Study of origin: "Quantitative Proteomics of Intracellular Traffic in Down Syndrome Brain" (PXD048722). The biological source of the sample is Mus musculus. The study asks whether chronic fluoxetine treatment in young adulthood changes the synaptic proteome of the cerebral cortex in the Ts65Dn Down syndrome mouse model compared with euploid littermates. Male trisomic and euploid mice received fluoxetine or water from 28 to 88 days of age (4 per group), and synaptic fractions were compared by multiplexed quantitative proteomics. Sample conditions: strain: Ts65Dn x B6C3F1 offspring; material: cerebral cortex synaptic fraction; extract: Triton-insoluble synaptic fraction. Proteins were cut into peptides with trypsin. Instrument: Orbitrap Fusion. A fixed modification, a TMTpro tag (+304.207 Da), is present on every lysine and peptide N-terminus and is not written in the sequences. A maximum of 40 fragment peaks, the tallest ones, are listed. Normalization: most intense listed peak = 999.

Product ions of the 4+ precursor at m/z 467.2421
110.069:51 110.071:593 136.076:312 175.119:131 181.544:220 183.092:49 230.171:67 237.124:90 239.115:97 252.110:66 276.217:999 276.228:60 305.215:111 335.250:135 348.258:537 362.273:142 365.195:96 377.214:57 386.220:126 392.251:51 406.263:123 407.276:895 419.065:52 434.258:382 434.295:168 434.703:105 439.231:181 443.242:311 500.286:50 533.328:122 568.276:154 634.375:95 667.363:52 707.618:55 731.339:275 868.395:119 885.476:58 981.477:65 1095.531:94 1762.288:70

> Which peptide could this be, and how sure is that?
EVTHNIHYETYR
P(correct): 99%

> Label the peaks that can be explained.
110.071 (immonium H), 434.258 (b1), 136.076 (immonium Y), 443.242 (b5^2), 731.339 (y5), 439.231 (y3), 568.276 (y4), 175.119 (y1), 386.220 (b4^2), 406.263 (a1), 533.328 (b2), 868.395 (y6), 305.215 (whole tag), 434.703 (y6^2), 239.115 (internal TH), 365.195 (internal HNI), 634.375 (b3), 1095.531 (y8), 252.110 (internal HN), 981.477 (y7), 885.476 (b5), 377.214 (b4-H2O^2)